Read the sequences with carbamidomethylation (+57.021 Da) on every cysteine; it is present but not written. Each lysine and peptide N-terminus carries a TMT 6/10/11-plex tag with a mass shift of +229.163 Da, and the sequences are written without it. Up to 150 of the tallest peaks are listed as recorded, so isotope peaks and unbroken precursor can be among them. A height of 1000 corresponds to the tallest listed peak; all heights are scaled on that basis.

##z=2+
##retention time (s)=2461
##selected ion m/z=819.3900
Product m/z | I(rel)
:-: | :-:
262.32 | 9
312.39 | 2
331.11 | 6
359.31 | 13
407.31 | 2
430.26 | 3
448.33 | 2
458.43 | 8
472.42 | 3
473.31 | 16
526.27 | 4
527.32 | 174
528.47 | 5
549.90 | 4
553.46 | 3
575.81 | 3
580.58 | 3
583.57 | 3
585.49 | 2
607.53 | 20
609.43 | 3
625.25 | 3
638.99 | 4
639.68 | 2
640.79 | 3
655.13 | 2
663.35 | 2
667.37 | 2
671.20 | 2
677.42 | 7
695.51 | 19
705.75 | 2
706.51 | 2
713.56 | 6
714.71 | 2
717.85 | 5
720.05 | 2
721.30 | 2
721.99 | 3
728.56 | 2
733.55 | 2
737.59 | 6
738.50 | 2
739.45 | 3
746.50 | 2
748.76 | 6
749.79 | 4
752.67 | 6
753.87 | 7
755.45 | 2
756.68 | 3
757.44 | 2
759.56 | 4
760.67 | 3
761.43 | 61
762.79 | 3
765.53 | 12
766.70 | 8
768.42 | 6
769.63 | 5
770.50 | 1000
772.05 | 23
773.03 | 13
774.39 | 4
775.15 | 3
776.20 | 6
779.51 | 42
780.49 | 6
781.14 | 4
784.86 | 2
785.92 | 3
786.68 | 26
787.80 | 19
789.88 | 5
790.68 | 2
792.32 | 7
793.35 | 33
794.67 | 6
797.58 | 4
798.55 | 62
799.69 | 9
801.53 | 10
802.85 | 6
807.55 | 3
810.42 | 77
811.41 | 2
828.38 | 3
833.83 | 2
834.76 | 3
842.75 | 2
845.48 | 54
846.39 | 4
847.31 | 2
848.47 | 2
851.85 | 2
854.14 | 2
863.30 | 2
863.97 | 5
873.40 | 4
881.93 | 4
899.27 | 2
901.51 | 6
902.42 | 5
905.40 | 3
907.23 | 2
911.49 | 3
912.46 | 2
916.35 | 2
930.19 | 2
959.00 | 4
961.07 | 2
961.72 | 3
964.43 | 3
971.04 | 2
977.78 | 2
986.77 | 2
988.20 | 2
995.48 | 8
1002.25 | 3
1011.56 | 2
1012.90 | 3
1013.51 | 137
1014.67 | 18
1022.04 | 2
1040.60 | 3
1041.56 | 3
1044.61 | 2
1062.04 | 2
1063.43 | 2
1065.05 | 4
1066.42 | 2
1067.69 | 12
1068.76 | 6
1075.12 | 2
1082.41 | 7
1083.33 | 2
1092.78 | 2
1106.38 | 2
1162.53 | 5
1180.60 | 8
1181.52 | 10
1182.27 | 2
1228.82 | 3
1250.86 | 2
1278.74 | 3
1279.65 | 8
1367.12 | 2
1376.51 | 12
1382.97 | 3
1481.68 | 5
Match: EVS[Phospho]PAPATQGESR 90%
Modifications: phosphorylation on S3
Formula: C62[13C]4H110N18[15N]O27P
Precursor mass error: -0.4 ppm
Measured neutral mass: 1636.765 Da
Order not shown by the fragments: E1-S3, P4-A5, P6-R13
Interpreted peaks: 527.32 [b3-H3PO4], 528.47 [b3-H3PO4 M+1], 607.53 [b3-H2O], 770.50 [parent-H3PO4++], 793.35 [b5], 810.42 [parent-H2O++], 845.48 [y8], 846.39 [y8 M+1], 1013.51 [y10], 1014.67 [y10 M+1]

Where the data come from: Species of origin: Mus musculus. Striatum lysed in RIPA, acetone precipitated, reduced/alkylated, trypsin digested, TMT labelled and pooled; phosphopeptides enriched with Fe-NTA; nanoLC on PepMap C18 (240 min gradient), Orbitrap Fusion SPS-MS3. Experimental condition: material: striatum; treatment: L-DOPA; extract: phosphopeptide enrichment (Fe-NTA). Digestion: trypsin. Instrument: Orbitrap Fusion, CID. Fragment tolerance: 0.5 m/z.